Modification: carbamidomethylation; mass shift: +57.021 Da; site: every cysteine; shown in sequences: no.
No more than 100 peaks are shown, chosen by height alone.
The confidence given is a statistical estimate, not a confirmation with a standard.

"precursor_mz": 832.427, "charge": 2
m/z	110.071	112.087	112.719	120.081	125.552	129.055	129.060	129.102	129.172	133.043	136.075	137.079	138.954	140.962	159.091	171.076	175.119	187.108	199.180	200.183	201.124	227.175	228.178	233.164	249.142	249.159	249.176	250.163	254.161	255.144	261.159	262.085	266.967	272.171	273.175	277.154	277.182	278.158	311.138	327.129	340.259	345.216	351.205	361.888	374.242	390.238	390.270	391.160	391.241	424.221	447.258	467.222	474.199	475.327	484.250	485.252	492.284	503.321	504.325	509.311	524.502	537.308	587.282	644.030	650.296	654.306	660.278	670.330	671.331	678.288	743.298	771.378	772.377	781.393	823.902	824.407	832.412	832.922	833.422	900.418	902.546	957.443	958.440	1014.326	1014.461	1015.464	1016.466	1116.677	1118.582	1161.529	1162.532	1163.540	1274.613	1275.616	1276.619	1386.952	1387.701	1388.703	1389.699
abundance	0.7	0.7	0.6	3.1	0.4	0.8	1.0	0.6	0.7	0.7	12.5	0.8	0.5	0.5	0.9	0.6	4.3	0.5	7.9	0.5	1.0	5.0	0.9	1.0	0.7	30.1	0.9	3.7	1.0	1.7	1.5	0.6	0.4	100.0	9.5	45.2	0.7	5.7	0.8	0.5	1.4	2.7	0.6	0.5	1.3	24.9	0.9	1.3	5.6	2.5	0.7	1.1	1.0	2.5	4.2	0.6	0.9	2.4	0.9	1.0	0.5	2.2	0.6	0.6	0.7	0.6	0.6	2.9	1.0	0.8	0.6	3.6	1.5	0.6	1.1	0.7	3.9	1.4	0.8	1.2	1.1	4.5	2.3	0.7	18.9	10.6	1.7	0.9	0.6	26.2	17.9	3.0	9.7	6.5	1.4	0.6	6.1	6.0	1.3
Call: YILIFGGETWPDPR [0.99]
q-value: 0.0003; Neutral mass: 1662.839 Da
Ion assignments: 272.17 [y2] | 277.15 [b2] | 249.16 [a2] | 1161.53 [y10] | 390.24 [b3] | 1014.46 [y9] | 1162.53 [y10 isotope] | 136.08 [Imm-Y] | 1015.46 [y9 isotope] | 1274.61 [y11] | 273.18 [y2 isotope] | 199.18 [int IL-28] | 1275.62 [y11 isotope] | 1387.70 [y12] | 1388.70 [y12 isotope] | 278.16 [b2 isotope] | 391.24 [b3 isotope] | 227.18 [int IL] | 957.44 [y8] | 175.12 [y1] | 484.25 [y4] | 250.16 [a2 isotope] | 771.38 [y6] | 120.08 [Imm-F] | 1163.54 [y10 2nd isotope] | 670.33 [y5] | 475.33 [a4] | 503.32 [b4] | 958.44 [y8 isotope] | 1016.47 [y9 2nd isotope] | 255.14 [y2-17] | 261.16 [int IF] | 772.38 [y6 isotope] | 340.26 [int ILI] | 1276.62 [y11 2nd isotope] | 391.16 [int FGGE] | 1389.70 [y12 2nd isotope] | 374.24 [int LIF] | 900.42 [y7] | 467.22 [y4-17] | 233.16 [int IF-28] | 254.16 [y2-18] | 474.20 [int GETW] | 671.33 [y5 isotope] | 228.18 [int IL isotope] | 159.09 [Imm-W] | 504.33 [b4 isotope] | 137.08 [Imm-Y isotope] | 112.09 [Imm-R-17] | 485.25 [y4 isotope] | 200.18 [int IL-28 isotope]

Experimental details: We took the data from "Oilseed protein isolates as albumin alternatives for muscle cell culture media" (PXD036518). Conditions of this sample: organism: Brassica napus; material: rapeseed protein isolate; extract: alkaline extraction, acid precipitation, soluble at pH 7.2, ultrafiltration 3 kDa. Peptides were generated by digestion with trypsin. The peptide ions were fragmented by HCD; the mass spectrometer was Orbitrap Exploris 480.